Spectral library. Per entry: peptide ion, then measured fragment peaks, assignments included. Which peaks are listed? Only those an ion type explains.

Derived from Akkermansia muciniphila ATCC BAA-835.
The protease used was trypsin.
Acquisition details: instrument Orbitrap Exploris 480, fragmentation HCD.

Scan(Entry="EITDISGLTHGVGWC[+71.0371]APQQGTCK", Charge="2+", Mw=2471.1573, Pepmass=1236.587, mz_array=[215.1388, 243.1339, 250.1225, 351.1683, 408.1908, 441.1969, 459.2079, 519.2244, 536.2482, 544.2954, 554.2819, 572.2944, 698.3328, 716.3456, 743.3469, 744.3394, 761.3606, 771.8526, 829.4307, 832.3980, 907.4289, 912.4720, 950.9479, 1006.4451, 1049.5310, 1067.5425, 1115.5322, 1124.5579, 1192.5310, 1223.6254, 1227.5845, 1228.0862, 1249.5465, 1280.6532, 1348.6185, 1405.6348, 1466.7205, 1542.6943, 1640.7811, 1643.7531, 1711.8142, 1900.8900], intensity_array=[6, 8, 5, 7, 27, 10, 22, 9, 16, 6, 6, 10, 6, 9, 7, 8, 100, 7, 7, 31, 10, 7, 15, 22, 10, 15, 10, 11, 9, 27, 39, 95, 36, 8, 6, 32, 9, 17, 7, 11, 17, 7], assignment=["a2", "b2", "y2", "y3", "y4", "b4-H2O", "b4", "y5-NH3", "y5", "a5", "b5-H2O", "b5", "b7-H2O", "b7", "y7-H2O", "y7-NH3", "y7", "y14 2+", "b8", "y8", "y17 2+", "b9-H2O", "y18 2+", "y9", "b10-H2O", "b10", "y21 2+", "b11", "y10", "b12", "precursor-H2O 2+", "precursor-NH3 2+", "y11", "b13", "y12", "y13", "b14", "y14", "b15", "y15", "b16", "y18"])
Chance of being right: 90%

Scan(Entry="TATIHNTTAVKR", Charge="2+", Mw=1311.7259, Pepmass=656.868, mz_array=[110.0712, 145.0970, 173.0919, 175.1188, 251.1504, 252.1093, 256.1290, 274.1396, 303.2136, 369.2131, 454.7563, 455.2502, 463.7617, 473.3192, 496.2874, 506.2716, 520.3040, 524.2825, 561.8235, 570.8276, 574.3671, 606.3462, 638.3290, 647.8661, 675.4149, 772.4323, 789.4575, 909.4898, 926.5166, 1010.5267, 1039.6010, 1140.6482], intensity_array=[25, 8, 15, 27, 4, 5, 20, 28, 6, 12, 5, 6, 82, 4, 11, 4, 22, 15, 7, 39, 10, 10, 9, 33, 26, 6, 79, 6, 100, 6, 12, 9], assignment=["H immonium", "a2", "b2", "y1", "internal-IH", "internal-HN", "b3-H2O", "b3", "y2", "b4-H2O", "y8-H2O 2+", "y8-NH3 2+", "y8 2+", "y4", "a5", "b5-H2O", "y9 2+", "b5", "y10-H2O 2+", "y10 2+", "y5", "y11 2+", "b6", "precursor-H2O 2+", "y6", "y7-NH3", "y7", "y8-NH3", "y8", "b10", "y9", "y10"])
Chance of being right: 99%